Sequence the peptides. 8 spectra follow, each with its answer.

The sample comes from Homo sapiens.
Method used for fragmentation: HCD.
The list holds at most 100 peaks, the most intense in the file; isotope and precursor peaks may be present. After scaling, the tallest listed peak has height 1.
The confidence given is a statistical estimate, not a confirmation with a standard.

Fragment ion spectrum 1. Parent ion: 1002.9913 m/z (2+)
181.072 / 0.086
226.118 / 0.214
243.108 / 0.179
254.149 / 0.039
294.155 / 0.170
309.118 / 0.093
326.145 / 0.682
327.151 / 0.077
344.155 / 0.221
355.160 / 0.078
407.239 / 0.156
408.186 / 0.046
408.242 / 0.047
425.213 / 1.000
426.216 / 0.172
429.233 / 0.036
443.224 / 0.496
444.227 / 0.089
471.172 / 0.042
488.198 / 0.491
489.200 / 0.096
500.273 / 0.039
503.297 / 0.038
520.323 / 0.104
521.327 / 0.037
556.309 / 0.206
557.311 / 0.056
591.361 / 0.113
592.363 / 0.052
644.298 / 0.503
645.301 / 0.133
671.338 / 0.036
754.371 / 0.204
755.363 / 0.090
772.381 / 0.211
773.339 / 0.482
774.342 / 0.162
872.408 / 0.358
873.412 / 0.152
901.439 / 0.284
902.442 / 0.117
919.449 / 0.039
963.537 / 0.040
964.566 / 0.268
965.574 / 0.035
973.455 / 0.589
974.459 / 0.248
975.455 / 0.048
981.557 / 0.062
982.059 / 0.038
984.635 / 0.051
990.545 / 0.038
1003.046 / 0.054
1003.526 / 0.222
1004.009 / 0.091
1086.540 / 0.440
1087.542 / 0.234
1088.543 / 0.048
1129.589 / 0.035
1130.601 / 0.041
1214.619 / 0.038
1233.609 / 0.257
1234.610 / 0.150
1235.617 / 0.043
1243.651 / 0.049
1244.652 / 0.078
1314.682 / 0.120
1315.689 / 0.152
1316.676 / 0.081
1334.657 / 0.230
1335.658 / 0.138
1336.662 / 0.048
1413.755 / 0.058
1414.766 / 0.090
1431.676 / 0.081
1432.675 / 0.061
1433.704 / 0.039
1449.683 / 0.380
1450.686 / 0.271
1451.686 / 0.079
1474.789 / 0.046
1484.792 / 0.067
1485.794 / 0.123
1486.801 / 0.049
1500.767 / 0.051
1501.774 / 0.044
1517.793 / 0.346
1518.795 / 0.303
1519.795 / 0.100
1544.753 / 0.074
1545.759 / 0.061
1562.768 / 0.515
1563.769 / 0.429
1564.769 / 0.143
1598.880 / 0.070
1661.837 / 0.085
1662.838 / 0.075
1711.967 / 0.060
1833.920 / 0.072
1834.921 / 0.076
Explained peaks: y(4) 488.20, y(5) +R 644.30, y(6) +E 773.34, y(7) +V 872.41, y(8) +T 973.46, y(9) +L 1086.54, y(10) +F 1233.61, y(11) +T 1334.66, y(12) +D 1449.68, y(13) +L 1562.77, y(14) +V 1661.84, y(16) +AT 1833.92, b(2) +[Carbamyl]-QA 243.11, b(3) +T 344.16, b(4) +V 443.22, b(5) +L 556.31, b(6) +D 671.34, b(7) +T 772.38, b(8) +F 919.45, b(13) 1517.79, y(4)-NH3 471.17, y(12)-H2O 1431.68, y(13)-H2O 1544.75, b(3)-H2O 326.15, b(4)-H2O 425.21, b(7)-H2O 754.37, b(7)-NH3 755.36, b(8)-H2O 901.44, b(13)-NH3 1500.77, internal PQ 226.12, internal PQE 355.16, internal TVLD 429.23, b(3)-H2O isotope 327.15, b(4)-H2O isotope 426.22, b(4) isotope 444.23, y(4) isotope 489.20, b(5) isotope 557.31, y(5) isotope 645.30, y(6) isotope 774.34, y(7) isotope 873.41, b(8)-H2O isotope 902.44, y(8) isotope 974.46, y(8) 2nd isotope 975.46, y(9) isotope 1087.54, y(9) 2nd isotope 1088.54, y(10) isotope 1234.61, y(10) 2nd isotope 1235.62, y(11) isotope 1335.66, y(11) 2nd isotope 1336.66, y(12)-H2O isotope 1432.68, y(12) isotope 1450.69, y(12) 2nd isotope 1451.69, b(13)-NH3 isotope 1501.77, b(13) isotope 1518.80, b(13) 2nd isotope 1519.80, y(13)-H2O isotope 1545.76, y(13) isotope 1563.77, y(13) 2nd isotope 1564.77, y(14) isotope 1662.84, y(16) isotope 1834.92
Best hit: [Carbamyl]-QATVLDTFLTVERPQED [99%]
Error: -6.0 ppm; Explained intensity: 80%; Order taken from the database: P14-D17

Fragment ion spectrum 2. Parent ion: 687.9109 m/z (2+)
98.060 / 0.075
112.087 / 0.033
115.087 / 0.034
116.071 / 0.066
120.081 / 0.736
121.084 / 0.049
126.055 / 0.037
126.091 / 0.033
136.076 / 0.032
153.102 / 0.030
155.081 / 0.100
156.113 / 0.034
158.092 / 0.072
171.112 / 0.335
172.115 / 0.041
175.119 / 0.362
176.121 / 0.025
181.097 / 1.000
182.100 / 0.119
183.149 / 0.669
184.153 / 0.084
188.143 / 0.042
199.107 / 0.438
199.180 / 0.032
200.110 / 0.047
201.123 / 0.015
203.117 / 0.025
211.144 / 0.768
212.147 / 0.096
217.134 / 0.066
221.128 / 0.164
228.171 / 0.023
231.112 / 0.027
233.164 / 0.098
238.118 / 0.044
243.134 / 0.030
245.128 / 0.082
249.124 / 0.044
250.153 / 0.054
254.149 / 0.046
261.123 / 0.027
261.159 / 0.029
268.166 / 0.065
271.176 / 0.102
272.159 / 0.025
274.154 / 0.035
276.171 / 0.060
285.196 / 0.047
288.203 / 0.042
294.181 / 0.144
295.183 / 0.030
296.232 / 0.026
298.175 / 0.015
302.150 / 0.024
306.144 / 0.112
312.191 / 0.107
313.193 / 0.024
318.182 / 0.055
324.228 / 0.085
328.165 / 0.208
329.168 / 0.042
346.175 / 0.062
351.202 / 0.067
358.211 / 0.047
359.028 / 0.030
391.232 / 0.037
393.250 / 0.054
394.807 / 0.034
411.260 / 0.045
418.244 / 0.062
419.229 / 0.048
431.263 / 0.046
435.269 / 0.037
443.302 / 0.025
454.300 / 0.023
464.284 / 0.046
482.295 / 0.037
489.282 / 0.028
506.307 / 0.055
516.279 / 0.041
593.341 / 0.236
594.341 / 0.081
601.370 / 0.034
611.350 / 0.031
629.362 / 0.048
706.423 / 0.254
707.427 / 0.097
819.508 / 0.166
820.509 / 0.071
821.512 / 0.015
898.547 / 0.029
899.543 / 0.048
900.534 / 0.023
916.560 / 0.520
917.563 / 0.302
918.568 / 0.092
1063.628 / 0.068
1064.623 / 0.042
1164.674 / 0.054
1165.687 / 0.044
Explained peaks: y(1) +R 175.12, y(2) +I 288.20, y(3) +F 435.27, y(4) +A 506.31, y(5) +S 593.34, y(6) +I 706.42, y(7) +L 819.51, y(8) +P 916.56, y(9) +F 1063.63, y(10) +T 1164.67, b(2) +IP 211.14, b(3) +T 312.19, y(1)-NH3 158.09, y(2)-NH3 271.18, y(3)-NH3 418.24, y(4)-NH3 489.28, y(8)-H2O 898.55, b(3)-H2O 294.18, a(2) 183.15, internal PT-CO 171.11, internal PT-H2O 181.10, internal PT 199.11, internal IS 201.12, internal FP-CO 217.13, internal TF-CO 221.13, internal TF-H2O 231.11, internal FI-CO 233.16, internal FP 245.13, internal TF 249.12, internal ISA-H2O 254.15, internal FI 261.16, internal ISA 272.16, internal SAF 306.14, internal PLI 324.23, internal PTF-H2O 328.17, internal PTF 346.18, internal FPL 358.21, internal PLIS 411.26, internal ISAF 419.23, internal PLISA 482.30, internal PLISAF 629.36, imm. R-NH3 112.09, imm. F 120.08, imm. F isotope 121.08, internal PT-CO isotope 172.12, y(1) isotope 176.12, internal PT-H2O isotope 182.10, a(2) isotope 184.15, internal PT isotope 200.11, b(2) isotope 212.15, b(3)-H2O isotope 295.18, b(3) isotope 313.19, internal PTF-H2O isotope 329.17, y(5) isotope 594.34, y(6) isotope 707.43, y(7) isotope 820.51, y(7) 2nd isotope 821.51, y(8) isotope 917.56, y(8) 2nd isotope 918.57, y(9) isotope 1064.62, y(10) isotope 1165.69
Best hit: IPTFPLISAFIR [99%]
Error: +0.1 ppm; Explained intensity: 85%; Order taken from the database: I1-P2

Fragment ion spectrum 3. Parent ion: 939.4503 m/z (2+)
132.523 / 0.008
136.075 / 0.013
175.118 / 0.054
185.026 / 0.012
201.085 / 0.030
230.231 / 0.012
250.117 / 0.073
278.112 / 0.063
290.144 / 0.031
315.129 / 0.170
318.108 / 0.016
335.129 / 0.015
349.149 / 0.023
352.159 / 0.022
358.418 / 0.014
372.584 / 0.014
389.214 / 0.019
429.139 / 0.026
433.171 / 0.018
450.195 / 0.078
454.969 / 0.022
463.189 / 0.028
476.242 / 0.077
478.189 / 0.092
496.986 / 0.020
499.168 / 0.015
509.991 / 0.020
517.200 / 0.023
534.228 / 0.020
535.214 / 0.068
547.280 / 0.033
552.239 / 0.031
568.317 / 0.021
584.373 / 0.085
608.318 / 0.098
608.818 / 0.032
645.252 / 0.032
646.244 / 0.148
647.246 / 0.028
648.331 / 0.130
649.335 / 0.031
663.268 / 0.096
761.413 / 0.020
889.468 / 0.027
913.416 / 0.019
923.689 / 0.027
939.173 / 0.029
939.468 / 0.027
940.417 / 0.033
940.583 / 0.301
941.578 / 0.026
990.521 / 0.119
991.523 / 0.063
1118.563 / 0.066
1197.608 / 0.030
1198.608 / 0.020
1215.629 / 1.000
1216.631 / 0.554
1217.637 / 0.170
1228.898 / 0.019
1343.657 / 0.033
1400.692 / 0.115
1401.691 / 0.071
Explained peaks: y(1) +R 175.12, y(2) +D 290.14, y(3) +V 389.21, y(4) +S 476.24, y(5) +A 547.28, y(6) +T 648.33, y(7) +I 761.41, y(8) +Q 889.47, y(9) +T 990.52, y(11) +GA 1118.56, y(12) +P 1215.63, y(12)++ 608.32, y(14) +GQ 1400.69, b(2) +AE 201.09, b(3) +N 315.13, b(4) +Y 478.19, b(5) +G 535.21, b(6) +Q 663.27, y(12)-H2O 1197.61, b(5)-H2O 517.20, b(6)-H2O 645.25, b(6)-NH3 646.24, a(4) 450.20, internal NY-CO 250.12, internal NY 278.11, internal YGQ 349.15, internal NYGQ 463.19, imm. Y 136.08, y(12)++ isotope 608.82, b(6)-NH3 isotope 647.25, y(6) isotope 649.34, y(9) isotope 991.52, y(12)-H2O isotope 1198.61, y(12) isotope 1216.63, y(12) 2nd isotope 1217.64, y(14) isotope 1401.69
Best hit: AENYGQPGATQITASVDR [99%]
Error: -2.9 ppm; Explained intensity: 80%; Order taken from the database: A1-E2, G8-A9

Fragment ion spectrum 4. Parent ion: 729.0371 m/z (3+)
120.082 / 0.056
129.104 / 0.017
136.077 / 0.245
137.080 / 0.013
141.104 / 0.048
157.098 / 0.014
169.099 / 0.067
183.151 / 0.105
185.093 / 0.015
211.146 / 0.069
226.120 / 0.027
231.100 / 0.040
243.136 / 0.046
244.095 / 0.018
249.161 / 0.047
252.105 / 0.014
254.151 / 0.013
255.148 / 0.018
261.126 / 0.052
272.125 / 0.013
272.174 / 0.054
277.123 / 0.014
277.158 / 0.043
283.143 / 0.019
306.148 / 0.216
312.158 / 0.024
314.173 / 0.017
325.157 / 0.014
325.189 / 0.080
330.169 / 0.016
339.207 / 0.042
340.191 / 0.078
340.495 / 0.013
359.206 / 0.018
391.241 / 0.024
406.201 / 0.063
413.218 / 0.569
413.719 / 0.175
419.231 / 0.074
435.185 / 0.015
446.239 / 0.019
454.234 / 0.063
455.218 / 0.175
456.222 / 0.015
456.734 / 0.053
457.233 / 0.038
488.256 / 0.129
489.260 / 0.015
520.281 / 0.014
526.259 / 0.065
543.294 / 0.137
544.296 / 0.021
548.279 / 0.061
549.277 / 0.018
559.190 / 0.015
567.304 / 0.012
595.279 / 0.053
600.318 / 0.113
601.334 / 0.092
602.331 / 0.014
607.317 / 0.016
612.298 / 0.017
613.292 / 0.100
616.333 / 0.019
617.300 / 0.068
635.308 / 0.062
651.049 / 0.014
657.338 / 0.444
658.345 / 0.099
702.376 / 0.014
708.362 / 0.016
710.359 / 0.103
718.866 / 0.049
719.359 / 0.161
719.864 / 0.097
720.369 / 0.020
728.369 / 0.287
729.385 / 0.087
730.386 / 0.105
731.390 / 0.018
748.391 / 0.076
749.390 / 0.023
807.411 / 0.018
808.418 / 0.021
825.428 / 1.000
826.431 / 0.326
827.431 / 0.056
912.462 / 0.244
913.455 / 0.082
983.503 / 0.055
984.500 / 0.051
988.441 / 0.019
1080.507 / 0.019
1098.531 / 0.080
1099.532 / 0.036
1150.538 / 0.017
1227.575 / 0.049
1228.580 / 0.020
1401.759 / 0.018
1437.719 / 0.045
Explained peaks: y(2) +PR 272.17, y(3) +S 359.21, y(4) +S 446.24, y(5) +P 543.29, y(6) +G 600.32, y(7) +G 657.34, y(9) +PA 825.43, y(9)++ 413.22, y(10) +S 912.46, y(10)++ 456.73, y(11) +A 983.50, y(12) +D 1098.53, y(13) +Q[Deamidated] 1227.58, y(15) +PL 1437.72, y(15)++ 719.36, b(3) +AAY 306.15, b(4) +L 419.23, b(5) +E 548.28, b(6) +S 635.31, b(7) +L 748.39, y(2)-NH3 255.15, y(5)-NH3 526.26, y(8)-H2O 710.36, y(9)-H2O 807.41, y(12)-H2O 1080.51, b(6)-H2O 617.30, a(4) 391.24, a(5) 520.28, a(6) 607.32, internal PA-CO 141.10, internal SP-CO 157.10, internal PA 169.10, internal LP-CO 183.15, internal SP 185.09, internal LP 211.15, internal PAG 226.12, internal LE 243.14, internal YL-CO 249.16, internal PSS 272.13, internal YL 277.16, internal PAGG 283.14, internal LES-H2O 312.16, internal LES 330.17, internal PLQ[Deamidated] 340.19, internal YLE 406.20, internal PLQ[Deamidated]D 455.22, internal PLQ[Deamidated]DAS 613.29, imm. Y 136.08, imm. Y isotope 137.08, y(9)++ isotope 413.72, internal PLQ[Deamidated]D isotope 456.22, y(10)++ isotope 457.23, y(5) isotope 544.30, b(5) isotope 549.28, y(7) isotope 658.35, y(15)++ isotope 719.86, y(15)++ 2nd isotope 720.37, b(7) isotope 749.39, y(9) isotope 826.43, y(9) 2nd isotope 827.43, y(11) isotope 984.50, y(12) isotope 1099.53, y(13) isotope 1228.58
Best hit: AAYLESLPLQ[Deamidated]DASPAGGPSSPR [98%]
Error: +9.0 ppm; Explained intensity: 79%; Order taken from the database: A1-Y3, P8-L9, P14-A15, P21-R22

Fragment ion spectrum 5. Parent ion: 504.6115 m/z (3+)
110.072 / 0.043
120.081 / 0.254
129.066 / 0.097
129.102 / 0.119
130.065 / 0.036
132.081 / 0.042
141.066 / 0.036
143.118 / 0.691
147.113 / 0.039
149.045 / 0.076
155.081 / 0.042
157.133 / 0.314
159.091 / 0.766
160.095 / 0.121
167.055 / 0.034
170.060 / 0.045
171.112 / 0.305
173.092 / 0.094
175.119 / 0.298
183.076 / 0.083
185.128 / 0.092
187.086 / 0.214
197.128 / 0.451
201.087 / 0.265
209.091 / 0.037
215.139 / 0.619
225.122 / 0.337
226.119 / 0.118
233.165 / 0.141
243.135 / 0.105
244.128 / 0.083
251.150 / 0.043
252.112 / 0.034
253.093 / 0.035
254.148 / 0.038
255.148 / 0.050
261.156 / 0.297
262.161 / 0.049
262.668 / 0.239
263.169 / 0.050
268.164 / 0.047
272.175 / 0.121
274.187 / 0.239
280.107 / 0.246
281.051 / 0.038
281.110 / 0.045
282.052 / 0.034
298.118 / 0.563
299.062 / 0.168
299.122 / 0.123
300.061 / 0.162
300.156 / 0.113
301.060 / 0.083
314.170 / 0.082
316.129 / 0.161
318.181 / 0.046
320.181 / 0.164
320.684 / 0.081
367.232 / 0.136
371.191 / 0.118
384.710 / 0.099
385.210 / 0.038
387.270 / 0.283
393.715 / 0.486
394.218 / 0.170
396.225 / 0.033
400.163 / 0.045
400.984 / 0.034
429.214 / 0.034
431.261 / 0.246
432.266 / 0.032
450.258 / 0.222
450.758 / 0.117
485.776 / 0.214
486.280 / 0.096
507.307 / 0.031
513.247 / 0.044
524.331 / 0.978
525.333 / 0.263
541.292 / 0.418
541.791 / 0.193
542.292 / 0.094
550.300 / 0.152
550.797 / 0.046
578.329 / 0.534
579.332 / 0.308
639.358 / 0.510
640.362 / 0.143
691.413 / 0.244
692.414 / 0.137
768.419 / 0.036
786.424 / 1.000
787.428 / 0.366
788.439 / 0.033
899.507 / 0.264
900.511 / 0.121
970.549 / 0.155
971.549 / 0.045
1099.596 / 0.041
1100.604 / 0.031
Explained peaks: y(1) +R 175.12, y(2) +V 274.19, y(3) +I 387.27, y(4) +H 524.33, y(4)++ 262.67, y(5) +D 639.36, y(5)++ 320.18, y(6) +F 786.42, y(6)++ 393.72, y(7) +I 899.51, y(7)++ 450.26, y(8) +A 970.55, y(8)++ 485.78, y(9) +E 1099.60, y(9)++ 550.30, b(2) +EL 243.14, b(3) +G 300.16, y(4)-NH3 507.31, y(6)-H2O 768.42, y(6)-H2O++ 384.71, y(9)-H2O++ 541.29, b(2)-H2O 225.12, a(2) 215.14, internal LG-CO 143.12, internal AI-CO 157.13, internal LG 171.11, internal EA-CO 173.09, internal EA-H2O 183.08, internal AI 185.13, internal EA 201.09, internal HI 251.15, internal DH 253.09, internal LEA 314.17, internal GLEA 371.19, internal FDH 400.16, internal IFDH 513.25, imm. H 110.07, imm. F 120.08, y(4)++ isotope 263.17, y(5)++ isotope 320.68, y(6)-H2O++ isotope 385.21, y(6)++ isotope 394.22, y(7)++ isotope 450.76, y(8)++ isotope 486.28, y(4) isotope 525.33, y(9)-H2O++ isotope 541.79, y(9)-H2O++ 2nd isotope 542.29, y(9)++ isotope 550.80, y(5) isotope 640.36, y(6) isotope 787.43, y(7) isotope 900.51, y(8) isotope 971.55, y(9) isotope 1100.60
Best hit: ELGLEAIFDHIVR [99%]
Error: -1.1 ppm; Explained intensity: 63%; Order taken from the database: E1-L2

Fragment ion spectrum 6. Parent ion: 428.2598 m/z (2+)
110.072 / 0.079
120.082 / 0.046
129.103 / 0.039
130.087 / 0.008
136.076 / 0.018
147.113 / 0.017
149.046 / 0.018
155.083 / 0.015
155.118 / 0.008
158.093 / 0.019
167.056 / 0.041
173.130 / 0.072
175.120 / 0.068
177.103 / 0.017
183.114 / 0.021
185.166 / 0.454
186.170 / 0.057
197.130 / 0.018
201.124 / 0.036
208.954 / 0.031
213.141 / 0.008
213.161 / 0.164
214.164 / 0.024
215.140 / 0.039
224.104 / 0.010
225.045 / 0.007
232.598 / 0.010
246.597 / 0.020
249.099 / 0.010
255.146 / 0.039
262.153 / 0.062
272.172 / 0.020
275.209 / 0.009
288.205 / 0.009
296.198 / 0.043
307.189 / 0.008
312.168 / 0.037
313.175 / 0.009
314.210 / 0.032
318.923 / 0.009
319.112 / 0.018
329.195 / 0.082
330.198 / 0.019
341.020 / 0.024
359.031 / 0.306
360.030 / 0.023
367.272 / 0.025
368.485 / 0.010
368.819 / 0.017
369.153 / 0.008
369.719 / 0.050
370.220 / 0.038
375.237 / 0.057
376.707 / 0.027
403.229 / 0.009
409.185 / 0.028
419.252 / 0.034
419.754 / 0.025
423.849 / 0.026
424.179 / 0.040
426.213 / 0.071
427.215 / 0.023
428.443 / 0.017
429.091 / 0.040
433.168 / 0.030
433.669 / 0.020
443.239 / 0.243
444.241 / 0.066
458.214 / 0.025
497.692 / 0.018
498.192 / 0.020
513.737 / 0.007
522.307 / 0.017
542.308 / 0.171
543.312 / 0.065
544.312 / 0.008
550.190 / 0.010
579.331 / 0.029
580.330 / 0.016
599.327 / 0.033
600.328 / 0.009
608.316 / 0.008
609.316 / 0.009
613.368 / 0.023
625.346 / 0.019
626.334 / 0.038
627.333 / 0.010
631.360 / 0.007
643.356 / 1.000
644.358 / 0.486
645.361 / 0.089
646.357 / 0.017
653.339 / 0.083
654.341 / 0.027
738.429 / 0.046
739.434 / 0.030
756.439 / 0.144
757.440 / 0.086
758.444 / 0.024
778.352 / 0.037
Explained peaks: y(1) +R 175.12, y(2) +P 272.17, y(3) +G 329.20, y(4) +N 443.24, y(5) +V 542.31, y(6) +T 643.36, y(7) +L 756.44, b(2) +VL 213.16, b(3) +T 314.21, y(1)-NH3 158.09, y(2)-NH3 255.15, y(3)-NH3 312.17, y(4)-NH3 426.21, y(6)-H2O 625.35, y(6)-NH3 626.33, y(6)-H2O++ 313.18, y(7)-H2O 738.43, y(7)-H2O++ 369.72, b(3)-H2O 296.20, a(2) 185.17, prec-H2O++ 419.25, internal GP 155.08, internal TV-CO 173.13, internal TV-H2O 183.11, internal LT-H2O 197.13, internal TV 201.12, internal LT 215.14, a(2) isotope 186.17, b(2) isotope 214.16, y(3) isotope 330.20, y(7)-H2O++ isotope 370.22, prec-H2O++ isotope 419.75, y(4)-NH3 isotope 427.22, y(4) isotope 444.24, y(5) isotope 543.31, y(5) 2nd isotope 544.31, y(6)-NH3 isotope 627.33, y(6) isotope 644.36, y(6) 2nd isotope 645.36, y(7)-H2O isotope 739.43, y(7) isotope 757.44, y(7) 2nd isotope 758.44
Best hit: VLTVNGPR [99%]
Error: +8.9 ppm; Explained intensity: 72%; Order taken from the database: none

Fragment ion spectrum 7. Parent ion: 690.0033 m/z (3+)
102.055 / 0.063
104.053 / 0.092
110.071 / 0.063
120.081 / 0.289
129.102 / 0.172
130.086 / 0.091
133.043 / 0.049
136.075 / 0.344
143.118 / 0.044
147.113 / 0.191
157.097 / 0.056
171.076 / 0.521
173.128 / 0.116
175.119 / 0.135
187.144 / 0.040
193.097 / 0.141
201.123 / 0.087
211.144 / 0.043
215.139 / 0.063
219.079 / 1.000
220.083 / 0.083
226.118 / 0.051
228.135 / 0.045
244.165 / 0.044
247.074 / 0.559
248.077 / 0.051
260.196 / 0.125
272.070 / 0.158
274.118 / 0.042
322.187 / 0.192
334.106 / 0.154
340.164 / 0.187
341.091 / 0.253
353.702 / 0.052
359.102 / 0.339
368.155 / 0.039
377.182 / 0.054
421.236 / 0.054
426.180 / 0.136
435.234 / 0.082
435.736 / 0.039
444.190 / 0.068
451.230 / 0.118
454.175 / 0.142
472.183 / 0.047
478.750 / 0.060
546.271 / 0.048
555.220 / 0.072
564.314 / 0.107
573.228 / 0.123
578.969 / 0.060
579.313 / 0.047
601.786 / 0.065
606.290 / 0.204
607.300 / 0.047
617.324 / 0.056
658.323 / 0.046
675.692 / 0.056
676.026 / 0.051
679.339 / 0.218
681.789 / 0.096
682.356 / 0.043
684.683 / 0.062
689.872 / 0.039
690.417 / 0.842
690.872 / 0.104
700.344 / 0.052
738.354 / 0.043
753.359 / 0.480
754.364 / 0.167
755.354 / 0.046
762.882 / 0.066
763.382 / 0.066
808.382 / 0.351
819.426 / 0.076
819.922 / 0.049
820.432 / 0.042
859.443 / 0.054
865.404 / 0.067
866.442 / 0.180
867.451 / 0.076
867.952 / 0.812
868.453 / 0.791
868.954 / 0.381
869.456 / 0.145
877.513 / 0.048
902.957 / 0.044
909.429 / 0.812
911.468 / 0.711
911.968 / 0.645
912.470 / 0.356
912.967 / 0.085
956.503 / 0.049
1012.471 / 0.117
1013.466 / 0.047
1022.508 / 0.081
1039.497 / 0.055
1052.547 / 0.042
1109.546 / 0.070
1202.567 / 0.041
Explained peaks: y(1) +K 147.11, y(2) +L 260.20, y(5) +GC[Carbamidomethyl]E 606.29, y(6) +F 753.36, y(6)++ 377.18, y(7) +L 866.44, y(12)++ 762.88, y(13)++ +L 819.43, y(14)++ +P 867.95, y(14)+++ 578.97, y(15)++ +S 911.47, b(2) +DM 247.07, b(3) +S 334.11, b(6) +PLR 700.34, b(9) +PQN 1039.50, b(10) +Y 1202.57, b(10)++ 601.79, b(11)++ +L 658.32, y(1)-H2O 129.10, y(1)-NH3 130.09, y(8)-NH3 1012.47, y(14)-NH3++ 859.44, y(15)-NH3++ 902.96, a(2) 219.08, internal PL 211.14, internal PQ 226.12, internal PQN 340.16, imm. E 102.06, imm. M 104.05, imm. F 120.08, imm. C(cam) 133.04, imm. Y 136.08, a(2) isotope 220.08, b(2) isotope 248.08, y(6) isotope 754.36, y(12)++ isotope 763.38, y(13)++ isotope 819.92, y(7) isotope 867.45, y(14)++ isotope 868.45, y(14)++ 2nd isotope 868.95, y(14)++ 3rd isotope 869.46, y(15)++ isotope 911.97, y(15)++ 2nd isotope 912.47, y(15)++ 3rd isotope 912.97, y(8)-NH3 isotope 1013.47
Best hit: DMSPLRPQNYLFGC[Carbamidomethyl]ELK [99%]
Error: -1.8 ppm; Explained intensity: 58%; Order taken from the database: D1-M2, P7-N9, G13-E15

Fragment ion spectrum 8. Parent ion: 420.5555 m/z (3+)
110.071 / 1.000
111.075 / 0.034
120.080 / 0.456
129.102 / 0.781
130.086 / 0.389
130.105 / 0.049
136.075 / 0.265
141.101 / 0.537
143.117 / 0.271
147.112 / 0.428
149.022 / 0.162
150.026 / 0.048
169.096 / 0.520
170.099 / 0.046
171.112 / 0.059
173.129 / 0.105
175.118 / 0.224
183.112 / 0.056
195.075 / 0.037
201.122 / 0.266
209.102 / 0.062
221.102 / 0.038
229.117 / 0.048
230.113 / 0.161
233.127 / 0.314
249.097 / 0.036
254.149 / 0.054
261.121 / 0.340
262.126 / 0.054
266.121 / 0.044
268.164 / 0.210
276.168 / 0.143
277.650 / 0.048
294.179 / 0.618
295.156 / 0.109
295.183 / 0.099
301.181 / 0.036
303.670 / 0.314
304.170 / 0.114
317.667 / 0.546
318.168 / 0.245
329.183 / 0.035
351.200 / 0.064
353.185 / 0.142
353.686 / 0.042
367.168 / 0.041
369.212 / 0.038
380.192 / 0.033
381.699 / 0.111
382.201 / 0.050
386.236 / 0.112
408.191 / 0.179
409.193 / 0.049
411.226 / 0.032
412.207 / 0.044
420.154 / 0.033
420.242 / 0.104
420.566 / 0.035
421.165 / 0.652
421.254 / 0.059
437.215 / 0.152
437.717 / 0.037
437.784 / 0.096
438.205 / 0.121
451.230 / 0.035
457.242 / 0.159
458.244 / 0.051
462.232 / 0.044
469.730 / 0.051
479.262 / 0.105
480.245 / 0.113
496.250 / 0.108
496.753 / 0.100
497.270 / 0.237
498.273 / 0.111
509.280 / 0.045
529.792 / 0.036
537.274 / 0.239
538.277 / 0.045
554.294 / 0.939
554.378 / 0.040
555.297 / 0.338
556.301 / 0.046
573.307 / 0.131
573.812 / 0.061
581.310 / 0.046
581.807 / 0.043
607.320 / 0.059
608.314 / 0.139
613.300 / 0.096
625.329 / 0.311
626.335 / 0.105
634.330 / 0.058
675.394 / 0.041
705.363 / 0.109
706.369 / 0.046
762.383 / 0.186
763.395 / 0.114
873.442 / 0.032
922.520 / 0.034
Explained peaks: y(1) +K 147.11, y(2) +F 294.18, y(3) +Y 457.24, y(4) +P 554.29, y(4)++ 277.65, y(5) +A 625.33, y(6) +H 762.38, y(6)++ 381.70, y(8)++ +TQ 496.25, b(2) +PA 169.10, b(3) +V 268.16, b(4) +T 369.21, b(5) +Q 497.27, b(6) +H 634.33, b(6)++ 317.67, b(7) +A 705.36, b(7)++ 353.19, y(1)-H2O 129.10, y(1)-NH3 130.09, y(2)-H2O 276.17, y(7)-NH3++ 437.22, b(4)-H2O 351.20, b(5)-H2O 479.26, b(5)-NH3 480.25, a(2) 141.10, internal AV-CO 143.12, internal AV 171.11, internal VT-CO 173.13, internal VT-H2O 183.11, internal VT 201.12, internal HA 209.10, internal TQ 230.11, internal PY-CO 233.13, internal PY 261.12, internal QH 266.12, internal VTQ 329.18, internal TQH 367.17, internal PYF 408.19, internal TQHA 438.21, imm. H 110.07, imm. F 120.08, imm. Y 136.08, imm. H isotope 111.08, y(1)-H2O isotope 130.11, b(2) isotope 170.10, internal PY isotope 262.13, y(2) isotope 295.18, b(6)++ isotope 318.17, b(7)++ isotope 353.69, y(6)++ isotope 382.20, internal PYF isotope 409.19, y(7)-NH3++ isotope 437.72, y(3) isotope 458.24, y(8)++ isotope 496.75, b(5) isotope 498.27, y(4) isotope 555.30, y(4) 2nd isotope 556.30, y(5) isotope 626.34, b(7) isotope 706.37
Best hit: PAVTQHAPYFK as its M+1 isotope [90%]
Explained intensity: 77%; Order taken from the database: P1-A2